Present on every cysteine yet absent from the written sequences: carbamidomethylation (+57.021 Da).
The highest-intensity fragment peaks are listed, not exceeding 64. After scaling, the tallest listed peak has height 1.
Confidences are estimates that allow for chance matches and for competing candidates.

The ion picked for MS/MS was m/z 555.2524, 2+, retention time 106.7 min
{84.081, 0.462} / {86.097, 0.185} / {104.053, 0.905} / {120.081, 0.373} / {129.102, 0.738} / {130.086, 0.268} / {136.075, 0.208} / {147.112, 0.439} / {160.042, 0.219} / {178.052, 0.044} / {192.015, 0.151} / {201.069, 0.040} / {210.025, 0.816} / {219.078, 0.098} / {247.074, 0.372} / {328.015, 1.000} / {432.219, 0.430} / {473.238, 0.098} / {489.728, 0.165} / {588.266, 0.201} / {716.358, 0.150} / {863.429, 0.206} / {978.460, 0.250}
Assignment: MDFKDYYK
Confidence: 99%
Modified residues: none; Elemental formula: C52H72N10O15S; Theoretical neutral mass: 1108.4899 Da; Bonds covered: 6 of 7; Protein match: Curved DNA-binding protein (cbpA, Q88DH7); Protein's organism: Pseudomonas putida; Observed mass: 1108.490 Da; Order taken from the database: none
Annotation: [(84.081, "K-NH3 immonium"), (104.053, "M immonium"), (120.081, "F immonium"), (129.102, "y1-H2O"), (130.086, "y1-NH3"), (136.075, "Y immonium"), (147.112, "y1"), (219.078, "a2"), (247.074, "b2"), (432.219, "y6++"), (473.238, "y3"), (489.728, "y7++"), (588.266, "y4"), (716.358, "y5"), (863.429, "y6"), (978.460, "y7")]

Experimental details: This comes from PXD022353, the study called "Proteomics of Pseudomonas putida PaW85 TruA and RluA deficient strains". The specimen is from Pseudomonas putida KT2440. Sample details: strain: PaW85 (KT2440 isogenic); material: whole cells; genotype: rluA deletion; medium: M9 glucose + casamino acids; time: mid-log phase. Enzyme used for proteolysis: trypsin. Instrument used: LTQ Orbitrap XL.